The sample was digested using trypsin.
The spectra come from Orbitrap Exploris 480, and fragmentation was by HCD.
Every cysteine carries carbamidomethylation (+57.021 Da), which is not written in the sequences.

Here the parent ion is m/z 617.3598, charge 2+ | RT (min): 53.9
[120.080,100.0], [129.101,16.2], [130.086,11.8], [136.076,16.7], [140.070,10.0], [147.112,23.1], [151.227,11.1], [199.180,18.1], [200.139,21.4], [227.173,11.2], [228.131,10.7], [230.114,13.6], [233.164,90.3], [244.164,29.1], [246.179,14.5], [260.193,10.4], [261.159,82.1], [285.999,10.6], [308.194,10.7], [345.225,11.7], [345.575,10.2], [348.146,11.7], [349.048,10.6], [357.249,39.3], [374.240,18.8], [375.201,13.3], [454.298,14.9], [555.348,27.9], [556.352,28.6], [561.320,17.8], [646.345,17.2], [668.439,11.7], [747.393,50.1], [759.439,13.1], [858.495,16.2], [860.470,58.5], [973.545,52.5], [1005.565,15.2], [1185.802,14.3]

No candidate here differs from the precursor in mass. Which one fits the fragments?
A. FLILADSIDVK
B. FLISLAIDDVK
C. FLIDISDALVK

FLILADSIDVK, choice A. b and y ions with a match: 8 for A, 6 for B and 6 for C.

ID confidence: very strong
Labelled peaks: [(120.080, "F immonium"), (233.164, "a2"), (261.159, "b2"), (860.470, "y8"), (973.545, "y9"), (747.393, "y7"), (147.112, "y1"), (374.240, "b3"), (199.180, "LI-CO internal"), (561.320, "y5"), (129.101, "y1-H2O"), (246.179, "y2"), (130.086, "y1-NH3"), (227.173, "LI internal")]